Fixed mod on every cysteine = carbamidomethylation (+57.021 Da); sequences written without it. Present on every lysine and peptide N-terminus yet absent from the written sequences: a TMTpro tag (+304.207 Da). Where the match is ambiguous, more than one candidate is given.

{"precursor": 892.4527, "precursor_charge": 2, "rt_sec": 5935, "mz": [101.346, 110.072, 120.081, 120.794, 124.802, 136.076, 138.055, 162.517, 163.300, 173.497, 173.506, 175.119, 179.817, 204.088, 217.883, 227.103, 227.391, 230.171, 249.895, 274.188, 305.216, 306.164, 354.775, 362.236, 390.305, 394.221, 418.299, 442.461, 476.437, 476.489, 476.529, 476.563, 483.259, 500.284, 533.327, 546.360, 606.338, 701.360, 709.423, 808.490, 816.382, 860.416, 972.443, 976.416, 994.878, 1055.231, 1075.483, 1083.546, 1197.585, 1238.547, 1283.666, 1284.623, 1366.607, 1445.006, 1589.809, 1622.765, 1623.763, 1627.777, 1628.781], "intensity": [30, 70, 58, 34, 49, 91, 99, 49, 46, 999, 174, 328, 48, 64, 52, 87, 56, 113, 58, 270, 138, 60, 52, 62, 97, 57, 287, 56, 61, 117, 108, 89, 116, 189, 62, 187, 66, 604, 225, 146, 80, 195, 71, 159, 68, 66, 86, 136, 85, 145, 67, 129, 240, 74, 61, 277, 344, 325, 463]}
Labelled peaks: 175.119 [y(1)+ +R] | 274.188 [y(2)+ +V] | 500.284 [y(4)+ +PE] | 701.360 [y(6)+ +NS] | 816.382 [y(7)+ +D] | 976.416 [y(8)+ +C] | 1075.483 [y(9)+ +V] | 1238.547 [y(10)+ +Y] | 1366.607 [y(11)+ +Q] | 418.299 [b(1)+ +L] | 546.360 [b(2)+ +Q] | 709.423 [b(3)+ +Y] | 808.490 [b(4)+ +V] | 1083.546 [b(6)+ +CD] | 1197.585 [b(7)+ +N] | 1284.623 [b(8)+ +S] | 483.259 [y(4)-NH3+] | 390.305 [a(1)+] | 227.103 [internal PE] | 136.076 [immonium Y] | 305.216 [intact tag]
Candidates: {"LQYVCDNSPEVR": "near certain"}
Calculated mass: 1782.8895 Da | Matched intensity: 44% | Protein's organism: Mus musculus | Measured neutral mass: 1782.891 Da | Peptide ends: one end was not made by the enzyme | Residues the ladder does not order: P9-E10

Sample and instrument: The sample derives from Mus musculus. The protein sample was treated with trypsin for digestion. Fragmentation was carried out by HCD, with Orbitrap Fusion as the instrument.